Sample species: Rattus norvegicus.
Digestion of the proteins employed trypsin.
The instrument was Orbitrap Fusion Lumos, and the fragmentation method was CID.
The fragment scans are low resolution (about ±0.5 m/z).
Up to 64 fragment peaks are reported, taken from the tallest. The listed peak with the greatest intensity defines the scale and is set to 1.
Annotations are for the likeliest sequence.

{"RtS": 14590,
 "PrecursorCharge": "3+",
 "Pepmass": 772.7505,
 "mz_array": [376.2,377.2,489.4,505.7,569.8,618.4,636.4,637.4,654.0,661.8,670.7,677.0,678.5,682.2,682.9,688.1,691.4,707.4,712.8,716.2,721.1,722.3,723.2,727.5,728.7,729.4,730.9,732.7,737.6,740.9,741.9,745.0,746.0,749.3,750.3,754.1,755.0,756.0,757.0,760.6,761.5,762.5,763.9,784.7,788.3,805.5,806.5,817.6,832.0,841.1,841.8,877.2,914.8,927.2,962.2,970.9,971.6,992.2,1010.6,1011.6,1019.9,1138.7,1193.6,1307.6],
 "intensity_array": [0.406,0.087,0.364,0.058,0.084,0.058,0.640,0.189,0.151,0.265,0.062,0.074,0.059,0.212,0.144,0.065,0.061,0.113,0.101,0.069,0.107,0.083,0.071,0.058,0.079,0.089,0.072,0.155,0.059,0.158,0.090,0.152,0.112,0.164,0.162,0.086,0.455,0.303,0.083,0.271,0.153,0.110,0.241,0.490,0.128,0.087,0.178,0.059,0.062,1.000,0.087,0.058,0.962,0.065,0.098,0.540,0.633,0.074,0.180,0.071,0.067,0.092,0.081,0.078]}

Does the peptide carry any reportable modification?
Yes. Modification(s): a TMT 6/10/11-plex tag on the N-terminus and a TMT 6/10/11-plex tag on K17.

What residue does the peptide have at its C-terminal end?
Residue: lysine (K).

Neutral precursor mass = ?
By the relation M = (m/z − 1.00728) × 3, M is 2315.230 Da.

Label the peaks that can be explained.
376.2 = y(1); 377.2 = y(1) isotope; 489.4 = y(2); 618.4 = y(3)-H2O; 636.4 = y(3); 637.4 = y(3) isotope; 654.0 = b(10)++; 677.0 = y(11)++; 682.2 = b(11)++; 691.4 = b(3); 784.7 = b(13)++; 806.5 = y(5); 832.0 = b(14)-H2O++; 841.1 = b(14)++; 914.8 = b(15)++; 970.9 = b(16)++; 1010.6 = y(7); 1011.6 = y(7) isotope; 1193.6 = b(9)

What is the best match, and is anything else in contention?
1. (tmt)-WQFASDGGDIGFGIFLK(tmt) | 99%

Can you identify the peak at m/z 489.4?
m/z 489.4 is identified as y(2), representing the last 2 residues (LK), charge 1+.

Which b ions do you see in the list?
b3, b9, b10, b11, b13, b14, b15 and b16.

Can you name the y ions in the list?
y1, y2, y3, y5, y7 and y11.